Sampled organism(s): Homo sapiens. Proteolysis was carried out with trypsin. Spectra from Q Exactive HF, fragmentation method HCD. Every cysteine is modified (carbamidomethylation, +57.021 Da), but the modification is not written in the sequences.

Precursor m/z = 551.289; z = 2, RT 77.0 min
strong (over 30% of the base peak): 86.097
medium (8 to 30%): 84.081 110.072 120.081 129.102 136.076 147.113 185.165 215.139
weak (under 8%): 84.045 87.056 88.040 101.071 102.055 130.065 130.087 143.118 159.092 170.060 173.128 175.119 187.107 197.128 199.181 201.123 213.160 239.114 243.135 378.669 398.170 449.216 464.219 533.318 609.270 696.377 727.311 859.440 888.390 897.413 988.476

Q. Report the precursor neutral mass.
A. Take the m/z, subtract 1.00728, multiply what remains by 2, and you get 1100.563 Da.

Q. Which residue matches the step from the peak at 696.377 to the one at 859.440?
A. The match is tyrosine (Y): gap 163.063, residue mass 163.063.

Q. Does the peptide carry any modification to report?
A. The answer is no.

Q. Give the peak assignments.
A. 84.045 is Imm-E-18, 84.081 is Imm-K-17, 86.097 is Imm-L/I, 102.055 is Imm-E, 129.102 is y1-18, 130.087 is y1-17, 136.076 is Imm-Y, 147.113 is y1, 201.123 is y2-17, 215.139 is a2, 243.135 is b2, 398.170 is internal YYA, 533.318 is y5, 696.377 is y6, 859.440 is y7, 988.476 is y8

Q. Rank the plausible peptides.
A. IEYYAMLAK 0.99

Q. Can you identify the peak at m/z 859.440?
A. mz=859.440; ion=y7; description=the last 7 residues (YYAMLAK), charge 1+

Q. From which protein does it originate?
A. Large ribosomal subunit protein eL30 (RPL30, P62888), residues 60 to 68.

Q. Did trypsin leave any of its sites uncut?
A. Count: 0.

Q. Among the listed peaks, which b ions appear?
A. b2.